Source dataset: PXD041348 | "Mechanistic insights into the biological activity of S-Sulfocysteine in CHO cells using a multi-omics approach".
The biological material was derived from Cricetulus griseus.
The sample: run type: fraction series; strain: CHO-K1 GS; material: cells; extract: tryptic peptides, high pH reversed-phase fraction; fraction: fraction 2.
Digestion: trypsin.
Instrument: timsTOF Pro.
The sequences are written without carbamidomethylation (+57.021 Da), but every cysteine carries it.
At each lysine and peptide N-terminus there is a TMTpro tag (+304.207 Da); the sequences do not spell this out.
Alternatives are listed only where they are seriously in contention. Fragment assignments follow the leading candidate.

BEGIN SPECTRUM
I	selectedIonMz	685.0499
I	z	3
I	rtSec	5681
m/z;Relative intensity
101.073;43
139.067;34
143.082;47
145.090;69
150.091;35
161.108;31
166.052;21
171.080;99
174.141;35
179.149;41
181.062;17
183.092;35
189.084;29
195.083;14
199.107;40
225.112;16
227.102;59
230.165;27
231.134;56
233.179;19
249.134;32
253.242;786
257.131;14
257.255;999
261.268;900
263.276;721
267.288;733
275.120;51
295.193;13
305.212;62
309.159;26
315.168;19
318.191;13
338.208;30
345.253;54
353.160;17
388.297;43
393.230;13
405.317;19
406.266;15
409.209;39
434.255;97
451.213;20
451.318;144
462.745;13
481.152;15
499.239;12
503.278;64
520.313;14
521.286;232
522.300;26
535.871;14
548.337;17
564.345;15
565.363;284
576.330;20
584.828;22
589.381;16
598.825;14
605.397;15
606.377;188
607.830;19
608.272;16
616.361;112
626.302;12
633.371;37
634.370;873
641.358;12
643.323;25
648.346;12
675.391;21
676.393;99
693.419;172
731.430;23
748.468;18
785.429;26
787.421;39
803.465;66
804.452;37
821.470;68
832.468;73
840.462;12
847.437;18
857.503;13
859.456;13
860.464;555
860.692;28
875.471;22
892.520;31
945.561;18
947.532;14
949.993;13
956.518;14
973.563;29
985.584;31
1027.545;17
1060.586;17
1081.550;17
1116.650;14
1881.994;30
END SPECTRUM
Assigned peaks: y1 = 451.318; y2 = 565.363; y3 = 693.419; y4 = 821.470; y5 = 892.520; b1 = 434.255; b2 = 521.286; b3 = 634.370; b4 = 731.430; b5 = 860.464; b6 = 973.563; b7 = 1060.586; y2-NH3 = 548.337; y3-NH3 = 676.393; y4-H2O = 803.465; y4-NH3 = 804.452; b2-H2O = 503.278; b3-H2O = 616.361; a1 = 406.266; a3 = 606.377; a5 = 832.468; cleaved tag = 305.212
Candidate: ESLPELSTAQQNK
Certainty: 99%
PTMs: only the fixed ones
Molecular formula: C76[13C]14H151N19[15N]4O30
Error: -3.4 ppm
Matched intensity: 35%
From protein: COP9 signalosome complex subunit 7b isoform X1 (Cops7b, A0A9J7F7T2)
Stretches of unproven order: none